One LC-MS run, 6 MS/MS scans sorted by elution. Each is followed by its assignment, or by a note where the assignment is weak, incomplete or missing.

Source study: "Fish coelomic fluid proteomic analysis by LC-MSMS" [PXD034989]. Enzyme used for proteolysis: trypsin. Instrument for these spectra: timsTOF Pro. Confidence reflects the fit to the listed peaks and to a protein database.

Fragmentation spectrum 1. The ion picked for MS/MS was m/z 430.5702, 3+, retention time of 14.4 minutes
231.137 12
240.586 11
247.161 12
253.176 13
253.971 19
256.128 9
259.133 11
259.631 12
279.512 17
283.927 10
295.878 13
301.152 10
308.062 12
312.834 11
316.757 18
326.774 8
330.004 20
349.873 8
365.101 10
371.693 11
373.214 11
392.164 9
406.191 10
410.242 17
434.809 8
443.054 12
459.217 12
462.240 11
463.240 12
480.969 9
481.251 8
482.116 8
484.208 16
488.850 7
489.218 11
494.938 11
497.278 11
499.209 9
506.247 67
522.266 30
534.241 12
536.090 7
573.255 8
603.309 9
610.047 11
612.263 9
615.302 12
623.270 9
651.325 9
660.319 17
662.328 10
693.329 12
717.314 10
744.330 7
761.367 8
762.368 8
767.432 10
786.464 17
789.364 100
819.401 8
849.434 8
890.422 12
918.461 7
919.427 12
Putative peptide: HRPDPGEQLIK
Match probability: 95%
Not ruled out: none in contention
Peak annotations:
231.137 12 ?
240.586 11 ?
247.161 12 ?
253.176 13 ?
253.971 19 ?
256.128 9 ?
259.133 11 ?
259.631 12 ?
279.512 17 ?
283.927 10 ?
295.878 13 ?
301.152 10 ?
308.062 12 ?
312.834 11 ?
316.757 18 ?
326.774 8 ?
330.004 20 ?
349.873 8 ?
365.101 10 ?
371.693 11 ?
373.214 11 b3-H2O
392.164 9 ?
406.191 10 ?
410.242 17 ?
434.809 8 ?
443.054 12 ?
459.217 12 b8++
462.240 11 ?
463.240 12 ?
480.969 9 ?
481.251 8 ?
482.116 8 ?
484.208 16 ?
488.850 7 ?
489.218 11 b4-NH3
494.938 11 ?
497.278 11 ?
499.209 9 ?
506.247 67 b4
522.266 30 ?
534.241 12 ?
536.090 7 ?
573.255 8 ?
603.309 9 b5
610.047 11 ?
612.263 9 ?
615.302 12 ?
623.270 9 ?
651.325 9 ?
660.319 17 b6
662.328 10 ?
693.329 12 ?
717.314 10 ?
744.330 7 ?
761.367 8 a7
762.368 8 ?
767.432 10 y7-NH3
786.464 17 ?
789.364 100 b7
819.401 8 ?
849.434 8 ?
890.422 12 ?
918.461 7 ?
919.427 12 ?

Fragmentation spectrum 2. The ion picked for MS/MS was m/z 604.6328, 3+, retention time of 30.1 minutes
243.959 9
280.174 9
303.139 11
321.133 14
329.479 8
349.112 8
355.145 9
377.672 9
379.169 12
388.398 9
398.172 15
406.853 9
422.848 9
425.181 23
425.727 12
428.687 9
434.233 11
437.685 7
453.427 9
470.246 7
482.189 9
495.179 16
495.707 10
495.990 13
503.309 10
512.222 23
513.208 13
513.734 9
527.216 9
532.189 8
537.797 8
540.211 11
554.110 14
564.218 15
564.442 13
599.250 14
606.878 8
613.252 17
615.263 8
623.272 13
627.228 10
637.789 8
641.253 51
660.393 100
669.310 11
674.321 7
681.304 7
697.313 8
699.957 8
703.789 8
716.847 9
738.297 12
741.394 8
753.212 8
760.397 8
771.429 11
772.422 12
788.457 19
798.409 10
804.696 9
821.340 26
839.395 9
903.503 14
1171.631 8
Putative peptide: DTGTHEPTANQGETILK
Match probability: 90%
Not ruled out: none in contention
Peak annotations:
243.959 9 ?
280.174 9 ?
303.139 11 ?
321.133 14 b6++
329.479 8 ?
349.112 8 ?
355.145 9 ?
377.672 9 ?
379.169 12 ?
388.398 9 ?
398.172 15 ?
406.853 9 ?
422.848 9 ?
425.181 23 internal-GTHE
425.727 12 ?
428.687 9 ?
434.233 11 ?
437.685 7 ?
453.427 9 ?
470.246 7 ?
482.189 9 ?
495.179 16 ?
495.707 10 ?
495.990 13 ?
503.309 10 ?
512.222 23 ?
513.208 13 ?
513.734 9 ?
527.216 9 ?
532.189 8 ?
537.797 8 y10++
540.211 11 ?
554.110 14 ?
564.218 15 ?
564.442 13 ?
599.250 14 ?
606.878 8 ?
613.252 17 ?
615.263 8 ?
623.272 13 ?
627.228 10 ?
637.789 8 ?
641.253 51 b6
660.393 100 y6
669.310 11 ?
674.321 7 ?
681.304 7 ?
697.313 8 ?
699.957 8 ?
703.789 8 ?
716.847 9 ?
738.297 12 b7
741.394 8 ?
753.212 8 ?
760.397 8 ?
771.429 11 y7-NH3
772.422 12 ?
788.457 19 y7
798.409 10 y15++
804.696 9 ?
821.340 26 b8-H2O
839.395 9 ?
903.503 14 ?
1171.631 8 y11

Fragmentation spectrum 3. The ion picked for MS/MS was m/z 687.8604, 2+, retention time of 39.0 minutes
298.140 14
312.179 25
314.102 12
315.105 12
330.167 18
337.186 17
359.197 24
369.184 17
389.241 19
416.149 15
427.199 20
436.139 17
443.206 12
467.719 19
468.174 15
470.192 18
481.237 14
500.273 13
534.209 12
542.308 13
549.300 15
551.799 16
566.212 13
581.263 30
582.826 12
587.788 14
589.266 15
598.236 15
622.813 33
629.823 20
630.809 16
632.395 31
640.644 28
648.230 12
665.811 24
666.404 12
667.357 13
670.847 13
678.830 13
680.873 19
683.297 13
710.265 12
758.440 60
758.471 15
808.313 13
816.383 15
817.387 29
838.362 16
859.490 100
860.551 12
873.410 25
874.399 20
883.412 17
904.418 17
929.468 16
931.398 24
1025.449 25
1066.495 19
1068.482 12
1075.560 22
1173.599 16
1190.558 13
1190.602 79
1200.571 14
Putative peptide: LADSETQIQELK
Match probability: 90%
Not ruled out: none in contention
Peak annotations:
298.140 14 ?
312.179 25 ?
314.102 12 ?
315.105 12 ?
330.167 18 ?
337.186 17 ?
359.197 24 ?
369.184 17 b4-H2O
389.241 19 y3
416.149 15 ?
427.199 20 ?
436.139 17 ?
443.206 12 ?
467.719 19 ?
468.174 15 ?
470.192 18 ?
481.237 14 ?
500.273 13 y4-NH3
534.209 12 ?
542.308 13 ?
549.300 15 ?
551.799 16 ?
566.212 13 ?
581.263 30 ?
582.826 12 ?
587.788 14 ?
589.266 15 ?
598.236 15 ?
622.813 33 y11-NH3++
629.823 20 ?
630.809 16 ?
632.395 31 ?
640.644 28 ?
648.230 12 ?
665.811 24 ?
666.404 12 ?
667.357 13 ?
670.847 13 ?
678.830 13 ?
680.873 19 ?
683.297 13 ?
710.265 12 ?
758.440 60 y6
758.471 15 ?
808.313 13 ?
816.383 15 ?
817.387 29 ?
838.362 16 ?
859.490 100 y7
860.551 12 ?
873.410 25 ?
874.399 20 ?
883.412 17 ?
904.418 17 ?
929.468 16 ?
931.398 24 ?
1025.449 25 ?
1066.495 19 ?
1068.482 12 ?
1075.560 22 y9
1173.599 16 ?
1190.558 13 ?
1190.602 79 y10
1200.571 14 ?

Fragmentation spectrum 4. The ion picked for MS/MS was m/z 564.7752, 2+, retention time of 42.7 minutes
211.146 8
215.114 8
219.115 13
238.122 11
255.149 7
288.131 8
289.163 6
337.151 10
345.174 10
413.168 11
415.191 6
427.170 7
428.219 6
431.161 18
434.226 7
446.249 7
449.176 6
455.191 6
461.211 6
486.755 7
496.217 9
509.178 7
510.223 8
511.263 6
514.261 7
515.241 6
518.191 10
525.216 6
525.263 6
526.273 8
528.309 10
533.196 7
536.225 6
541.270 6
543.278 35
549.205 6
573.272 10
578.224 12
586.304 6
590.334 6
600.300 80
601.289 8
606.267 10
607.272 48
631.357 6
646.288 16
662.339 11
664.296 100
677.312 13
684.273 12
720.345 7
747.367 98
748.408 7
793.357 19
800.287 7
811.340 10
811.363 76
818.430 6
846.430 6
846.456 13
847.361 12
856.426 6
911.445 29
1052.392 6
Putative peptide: AFVFGPM[Oxidation]ESK
Match probability: 99%
Not ruled out: none in contention
Peak annotations:
211.146 8 ?
215.114 8 ?
219.115 13 b2
238.122 11 ?
255.149 7 ?
288.131 8 ?
289.163 6 ?
337.151 10 ?
345.174 10 y3-H2O
413.168 11 ?
415.191 6 ?
427.170 7 ?
428.219 6 ?
431.161 18 internal-GPM[Oxidation]E
434.226 7 ?
446.249 7 ?
449.176 6 ?
455.191 6 ?
461.211 6 ?
486.755 7 ?
496.217 9 ?
509.178 7 ?
510.223 8 y4
511.263 6 ?
514.261 7 ?
515.241 6 ?
518.191 10 ?
525.216 6 ?
525.263 6 ?
526.273 8 ?
528.309 10 ?
533.196 7 ?
536.225 6 ?
541.270 6 ?
543.278 35 y5-CH4SO
549.205 6 ?
573.272 10 ?
578.224 12 ?
586.304 6 ?
590.334 6 ?
600.300 80 y6-CH4SO
601.289 8 ?
606.267 10 ?
607.272 48 y5
631.357 6 ?
646.288 16 y6-H2O
662.339 11 ?
664.296 100 y6
677.312 13 ?
684.273 12 ?
720.345 7 ?
747.367 98 y7-CH4SO
748.408 7 ?
793.357 19 y7-H2O
800.287 7 ?
811.340 10 ?
811.363 76 y7
818.430 6 ?
846.430 6 y8-CH4SO
846.456 13 ?
847.361 12 ?
856.426 6 ?
911.445 29 ?
1052.392 6 ?

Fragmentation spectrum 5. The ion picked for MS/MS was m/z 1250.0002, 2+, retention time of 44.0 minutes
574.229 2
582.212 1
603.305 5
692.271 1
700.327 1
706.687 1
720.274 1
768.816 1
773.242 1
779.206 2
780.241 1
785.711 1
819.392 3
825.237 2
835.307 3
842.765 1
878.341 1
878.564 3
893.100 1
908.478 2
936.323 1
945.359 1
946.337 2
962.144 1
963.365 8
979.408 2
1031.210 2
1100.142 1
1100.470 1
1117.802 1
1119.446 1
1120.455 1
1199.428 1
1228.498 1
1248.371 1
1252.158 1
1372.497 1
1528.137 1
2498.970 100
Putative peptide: TC[Carbamidomethyl]GQC[Carbamidomethyl]LDQPGC[Carbamidomethyl]GWC[Carbamidomethyl]TDPSNTGK
Match probability: 90%
Not ruled out: none in contention
Peak annotations:
574.229 2 ?
582.212 1 ?
603.305 5 y6
692.271 1 ?
700.327 1 y7-H2O
706.687 1 ?
720.274 1 b6
768.816 1 y14++
773.242 1 ?
779.206 2 ?
780.241 1 ?
785.711 1 ?
819.392 3 y8
825.237 2 ?
835.307 3 b7
842.765 1 ?
878.341 1 ?
878.564 3 ?
893.100 1 ?
908.478 2 ?
936.323 1 ?
945.359 1 b8-H2O
946.337 2 b8-NH3
962.144 1 ?
963.365 8 b8
979.408 2 y9
1031.210 2 ?
1100.142 1 ?
1100.470 1 ?
1117.802 1 ?
1119.446 1 y20++
1120.455 1 ?
1199.428 1 ?
1228.498 1 ?
1248.371 1 ?
1252.158 1 ?
1372.497 1 ?
1528.137 1 ?
2498.970 100 prec

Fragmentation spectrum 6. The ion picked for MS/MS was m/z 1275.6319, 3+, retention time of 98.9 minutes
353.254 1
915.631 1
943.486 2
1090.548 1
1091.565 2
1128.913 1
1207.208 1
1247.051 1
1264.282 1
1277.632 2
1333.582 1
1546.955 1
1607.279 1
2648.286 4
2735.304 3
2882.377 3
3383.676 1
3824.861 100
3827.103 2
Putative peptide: LQAMGLTDLFSPDDASLPGLLEDGSDVLHISDAFHK
Match probability: 60%
Not ruled out: none in contention
Peak annotations:
353.254 1 ?
915.631 1 ?
943.486 2 b9
1090.548 1 b10
1091.565 2 ?
1128.913 1 ?
1207.208 1 ?
1247.051 1 ?
1264.282 1 ?
1277.632 2 ?
1333.582 1 ?
1546.955 1 ?
1607.279 1 ?
2648.286 4 y25
2735.304 3 y26
2882.377 3 y27
3383.676 1 ?
3824.861 100 prec
3827.103 2 ?